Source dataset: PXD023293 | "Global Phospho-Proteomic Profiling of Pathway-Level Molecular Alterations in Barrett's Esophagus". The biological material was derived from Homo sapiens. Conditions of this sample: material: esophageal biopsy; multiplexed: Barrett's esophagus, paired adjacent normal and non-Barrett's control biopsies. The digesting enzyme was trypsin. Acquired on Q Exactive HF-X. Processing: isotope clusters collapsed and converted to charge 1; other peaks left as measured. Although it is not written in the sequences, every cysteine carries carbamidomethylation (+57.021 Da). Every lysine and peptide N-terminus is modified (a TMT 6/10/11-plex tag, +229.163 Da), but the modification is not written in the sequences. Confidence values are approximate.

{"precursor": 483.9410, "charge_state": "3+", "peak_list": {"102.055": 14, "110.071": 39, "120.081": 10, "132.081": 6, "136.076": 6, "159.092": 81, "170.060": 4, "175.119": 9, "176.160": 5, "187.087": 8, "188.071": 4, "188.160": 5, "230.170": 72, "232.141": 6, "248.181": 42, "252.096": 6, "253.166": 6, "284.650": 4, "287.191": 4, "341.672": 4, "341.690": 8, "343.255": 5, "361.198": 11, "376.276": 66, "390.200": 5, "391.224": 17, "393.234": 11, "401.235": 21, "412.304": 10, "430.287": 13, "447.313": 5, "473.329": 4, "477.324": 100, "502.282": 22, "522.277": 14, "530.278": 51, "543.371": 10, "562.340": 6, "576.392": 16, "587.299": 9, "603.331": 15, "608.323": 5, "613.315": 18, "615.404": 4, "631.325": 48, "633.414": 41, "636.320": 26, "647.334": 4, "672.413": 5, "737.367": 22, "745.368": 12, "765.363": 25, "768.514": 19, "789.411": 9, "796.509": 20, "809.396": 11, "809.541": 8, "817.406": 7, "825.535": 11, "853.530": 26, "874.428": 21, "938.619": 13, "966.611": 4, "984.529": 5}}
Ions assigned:
376.276 → y(1)
477.324 → y(2)
576.392 → y(3)
633.414 → y(4)
287.191 → b(1)
401.235 → b(2)
530.278 → b(3)
631.325 → b(4)
817.406 → b(5)
874.428 → b(6)
615.404 → y(4)-H2O
613.315 → b(4)-H2O
502.282 → a(3)
603.331 → a(4)
789.411 → a(5)
102.055 → imm(E)
159.092 → imm(W)
230.170 → intact tag
Interpretation: GNETWGVTK
Confidence: 99%
PTMs: only the fixed ones; Molecular formula: C59[13C]8H106N14[15N]2O19; Monoisotopic mass: 1448.8029 Da; Precursor mass error: -1.2 ppm; Bond coverage: 8 of 8; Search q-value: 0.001; Taxon: Homo sapiens; Cleavage: one end was not made by the enzyme; Order not shown by the fragments: none